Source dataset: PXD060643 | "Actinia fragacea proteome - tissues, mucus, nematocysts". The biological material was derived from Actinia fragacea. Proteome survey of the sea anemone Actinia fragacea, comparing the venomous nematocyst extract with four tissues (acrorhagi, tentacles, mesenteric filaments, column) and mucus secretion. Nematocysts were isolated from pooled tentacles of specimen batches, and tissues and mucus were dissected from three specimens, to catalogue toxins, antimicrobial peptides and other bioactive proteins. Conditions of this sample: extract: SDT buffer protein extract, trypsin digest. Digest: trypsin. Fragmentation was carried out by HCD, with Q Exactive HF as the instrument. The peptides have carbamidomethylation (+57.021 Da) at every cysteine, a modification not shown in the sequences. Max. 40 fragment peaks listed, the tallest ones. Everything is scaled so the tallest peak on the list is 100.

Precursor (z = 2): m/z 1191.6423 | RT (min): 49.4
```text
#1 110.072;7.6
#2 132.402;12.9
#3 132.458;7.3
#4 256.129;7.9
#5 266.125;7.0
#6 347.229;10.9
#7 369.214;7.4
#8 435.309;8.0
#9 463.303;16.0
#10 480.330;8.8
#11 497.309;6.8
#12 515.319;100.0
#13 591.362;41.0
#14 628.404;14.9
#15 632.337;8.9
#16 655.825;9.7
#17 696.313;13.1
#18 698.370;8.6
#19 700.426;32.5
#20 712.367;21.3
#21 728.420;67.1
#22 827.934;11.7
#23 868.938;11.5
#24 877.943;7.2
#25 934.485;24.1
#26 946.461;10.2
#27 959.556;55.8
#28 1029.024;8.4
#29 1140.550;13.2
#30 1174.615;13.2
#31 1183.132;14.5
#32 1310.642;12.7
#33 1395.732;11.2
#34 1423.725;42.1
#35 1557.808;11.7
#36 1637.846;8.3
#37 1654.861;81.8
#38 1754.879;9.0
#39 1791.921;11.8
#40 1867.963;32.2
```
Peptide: VILHQHPPCNNIPSFLPASLK, 0.99
Monoisotopic mass: 2381.2678 Da
Precursor error: +0.9 ppm
Backbone bonds with an ion: 10 of 20
Precursor neutral mass: 2381.270 Da
Stretches of unproven order: V1-L3, P8-N11, P13-F15, P17-A18, S19-K21
Fragment ions: y5+ at 515.319 | y15+ at 1654.861 | b6+ at 728.420 | y9+ at 959.556 | b12+ at 1423.725 | b5+ at 591.362 | a6+ at 700.426 | b16+ at 1867.963 | b16++ at 934.485 | b12++ at 712.367 | b4+ at 463.303 | y6+ at 628.404 | prec-NH3++ at 1183.132 | int(PPCNNI) at 696.313 | b11+ at 1310.642 | y16+ at 1791.921 | y15++ at 827.934 | y14+ at 1557.808 | b15-H2O++ at 868.938 | a12+ at 1395.732 | y3+ at 347.229 | b11++ at 655.825 | b15+ at 1754.879 | y18++ at 1029.024 | y15-NH3+ at 1637.846 | a4+ at 435.309 | int(PAS) at 256.129 | immonium H at 110.072 | int(LPAS) at 369.214 | b15++ at 877.943 | int(HQ) at 266.125 | y5-H2O+ at 497.309